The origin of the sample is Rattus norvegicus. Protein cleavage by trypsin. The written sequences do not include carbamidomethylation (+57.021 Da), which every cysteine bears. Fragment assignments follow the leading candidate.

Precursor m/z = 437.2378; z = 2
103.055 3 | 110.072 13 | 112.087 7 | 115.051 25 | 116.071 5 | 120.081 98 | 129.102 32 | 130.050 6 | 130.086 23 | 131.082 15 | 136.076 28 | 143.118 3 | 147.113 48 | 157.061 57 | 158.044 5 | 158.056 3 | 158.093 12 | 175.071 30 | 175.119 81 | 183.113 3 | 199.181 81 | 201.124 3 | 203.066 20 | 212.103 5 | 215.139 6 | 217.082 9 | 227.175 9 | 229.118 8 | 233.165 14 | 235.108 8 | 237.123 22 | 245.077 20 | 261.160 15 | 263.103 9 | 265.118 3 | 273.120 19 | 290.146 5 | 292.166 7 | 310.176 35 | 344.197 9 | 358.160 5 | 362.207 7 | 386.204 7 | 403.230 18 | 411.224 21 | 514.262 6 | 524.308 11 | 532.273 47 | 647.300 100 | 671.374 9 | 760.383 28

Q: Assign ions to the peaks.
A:
175.12	y1 +R
290.15	y2 +N(deam)
403.23	y3 +L
532.27	y4 +E
647.30	y5 +D
760.38	y6 +L
227.18	b2 +LL
158.09	y1-NH3
273.12	y2-NH3
386.20	y3-NH3
514.26	y4-H2O
199.18	a2
358.16	LDE internal
112.09	imm R-NH3

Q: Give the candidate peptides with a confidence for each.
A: LLDELN(deam)R
Estimated probability: 0.98